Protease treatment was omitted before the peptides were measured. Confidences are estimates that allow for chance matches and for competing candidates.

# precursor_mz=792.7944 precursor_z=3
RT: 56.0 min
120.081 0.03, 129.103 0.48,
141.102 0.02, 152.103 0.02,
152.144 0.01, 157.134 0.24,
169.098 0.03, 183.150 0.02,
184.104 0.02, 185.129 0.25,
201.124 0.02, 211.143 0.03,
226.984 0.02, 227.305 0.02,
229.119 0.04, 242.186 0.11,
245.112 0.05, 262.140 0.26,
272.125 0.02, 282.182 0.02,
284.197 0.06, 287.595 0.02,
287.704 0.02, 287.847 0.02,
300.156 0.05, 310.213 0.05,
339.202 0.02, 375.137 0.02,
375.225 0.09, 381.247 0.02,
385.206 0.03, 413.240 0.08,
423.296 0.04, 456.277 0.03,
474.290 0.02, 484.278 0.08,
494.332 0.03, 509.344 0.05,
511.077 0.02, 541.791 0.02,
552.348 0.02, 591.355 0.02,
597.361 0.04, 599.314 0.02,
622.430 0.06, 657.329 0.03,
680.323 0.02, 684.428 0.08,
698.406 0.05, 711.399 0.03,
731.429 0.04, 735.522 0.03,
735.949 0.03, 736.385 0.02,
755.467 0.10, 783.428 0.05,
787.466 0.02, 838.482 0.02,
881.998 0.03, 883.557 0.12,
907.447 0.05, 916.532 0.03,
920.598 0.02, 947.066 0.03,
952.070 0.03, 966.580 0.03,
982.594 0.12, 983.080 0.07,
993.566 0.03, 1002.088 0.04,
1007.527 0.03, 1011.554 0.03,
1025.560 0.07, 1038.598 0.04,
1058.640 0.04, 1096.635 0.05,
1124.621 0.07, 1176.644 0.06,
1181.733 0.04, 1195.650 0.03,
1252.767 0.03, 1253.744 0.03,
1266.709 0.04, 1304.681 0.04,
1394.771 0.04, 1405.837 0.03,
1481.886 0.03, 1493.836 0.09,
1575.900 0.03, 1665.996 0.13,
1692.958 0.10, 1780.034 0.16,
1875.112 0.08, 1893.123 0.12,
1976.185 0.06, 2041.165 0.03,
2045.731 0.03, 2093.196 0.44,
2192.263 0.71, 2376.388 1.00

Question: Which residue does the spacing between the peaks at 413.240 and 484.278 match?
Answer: Observed difference: 71.038. Matching residue: alanine (A). Residue mass: 71.037.

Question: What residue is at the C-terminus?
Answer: It is aspartate (D).

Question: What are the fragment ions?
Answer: 141.102 int(AP-CO) | 157.134 a2 | 169.098 int(AP) | 183.150 int(PL-CO) | 185.129 b2 | 201.124 int(VE-CO) | 211.143 int(PL) | 229.119 int(VE) | 242.186 int(LK) | 245.112 y2-NH3 | 262.140 y2 | 282.182 int(APL) | 284.197 b3 | 300.156 int(VEA) | 310.213 int(PLV) | 375.225 y3 | 381.247 int(APLV) | 413.240 b4 | 423.296 int(PLVL) | 456.277 y4-H2O | 474.290 y4 | 484.278 b5 | 597.361 b6 | 684.428 y6 | 698.406 y20+++ | 711.399 b7 | 731.429 y21+++ | 755.467 y7 | 838.482 b17-NH3++ | 881.998 y17-NH3++ | 883.557 y8 | 947.066 y18++ | 952.070 b19++ | 982.594 y19++ | 1025.560 b10 | 1038.598 y20-NH3++ | 1096.635 y21++ | 1124.621 b11 | 1181.733 y11 | 1195.650 b12 | 1252.767 y12 | 1266.709 b13 | 1394.771 b14 | 1493.836 b15 | 1665.996 y16 | 1692.958 b17 | 1780.034 y17 | 1875.112 y18-H2O | 1893.123 y18 | 2093.196 y20 | 2192.263 y21 | 2376.388 precursor

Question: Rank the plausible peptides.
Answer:
1. AIVEALNGKEVAAQVKAPLVLKD 0.99